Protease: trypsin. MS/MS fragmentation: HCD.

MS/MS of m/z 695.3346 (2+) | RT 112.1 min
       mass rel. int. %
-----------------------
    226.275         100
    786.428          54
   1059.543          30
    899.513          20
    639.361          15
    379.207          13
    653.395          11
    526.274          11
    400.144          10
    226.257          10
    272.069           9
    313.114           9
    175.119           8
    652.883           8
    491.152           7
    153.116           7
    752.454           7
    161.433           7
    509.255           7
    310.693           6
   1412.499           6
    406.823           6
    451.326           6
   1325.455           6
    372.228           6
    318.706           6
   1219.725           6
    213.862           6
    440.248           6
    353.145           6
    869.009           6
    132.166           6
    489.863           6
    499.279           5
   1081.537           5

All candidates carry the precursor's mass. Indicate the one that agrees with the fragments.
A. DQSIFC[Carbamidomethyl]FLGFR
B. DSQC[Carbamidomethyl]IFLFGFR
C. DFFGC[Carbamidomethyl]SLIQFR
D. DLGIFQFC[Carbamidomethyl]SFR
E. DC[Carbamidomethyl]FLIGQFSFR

Candidate B, DSQC[Carbamidomethyl]IFLFGFR.

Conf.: 99%
Peaks accounted for: y1 (175.119), b3-18 (313.114), y3 (379.207), b4 (491.152), y4-17 (509.255), y4 (526.274), y5 (639.361), y6 (786.428), y7 (899.513), y8 (1059.543)